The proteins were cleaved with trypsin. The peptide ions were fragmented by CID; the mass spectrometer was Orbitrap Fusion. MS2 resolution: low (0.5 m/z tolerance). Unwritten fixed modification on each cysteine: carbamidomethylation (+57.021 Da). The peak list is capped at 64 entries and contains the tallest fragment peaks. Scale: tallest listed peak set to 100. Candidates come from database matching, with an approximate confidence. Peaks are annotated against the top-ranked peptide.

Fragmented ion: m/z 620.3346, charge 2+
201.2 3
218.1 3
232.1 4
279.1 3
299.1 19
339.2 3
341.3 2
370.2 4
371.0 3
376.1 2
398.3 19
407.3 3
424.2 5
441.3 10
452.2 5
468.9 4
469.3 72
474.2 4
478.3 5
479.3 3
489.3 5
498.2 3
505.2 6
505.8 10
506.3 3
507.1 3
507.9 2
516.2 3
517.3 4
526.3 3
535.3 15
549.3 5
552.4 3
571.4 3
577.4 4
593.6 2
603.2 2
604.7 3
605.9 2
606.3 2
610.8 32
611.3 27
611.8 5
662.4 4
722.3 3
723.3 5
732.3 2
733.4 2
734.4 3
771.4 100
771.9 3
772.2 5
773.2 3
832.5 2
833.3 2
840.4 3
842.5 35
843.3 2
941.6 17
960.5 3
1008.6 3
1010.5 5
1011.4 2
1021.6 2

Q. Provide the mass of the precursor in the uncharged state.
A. 1238.655 Da; that is (m/z − 1.00728) times 2.

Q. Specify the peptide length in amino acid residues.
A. The peptide has 12 residues.

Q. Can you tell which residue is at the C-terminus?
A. Residue: arginine (R).

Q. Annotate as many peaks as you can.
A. {"232.1": "y2", "474.2": "y4", "603.2": "y5", "771.4": "y7", "842.5": "y8", "941.6": "y9", "535.3": "y10++", "299.1": "b3", "398.3": "b4", "469.3": "b5", "1008.6": "b10", "452.2": "b5-NH3", "549.3": "b6-NH3", "370.2": "a4", "441.3": "a5", "611.3": "p-H2O++"}

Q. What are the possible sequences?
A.
  GLQVAPAELEGR (confidence 0.99)

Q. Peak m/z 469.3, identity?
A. m/z 469.3 is identified as b5, representing the first 5 residues (GLQVA), charge 1+.

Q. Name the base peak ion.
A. The ion y7 accounts for m/z 771.4: the last 7 residues (PAELEGR), charge 1+.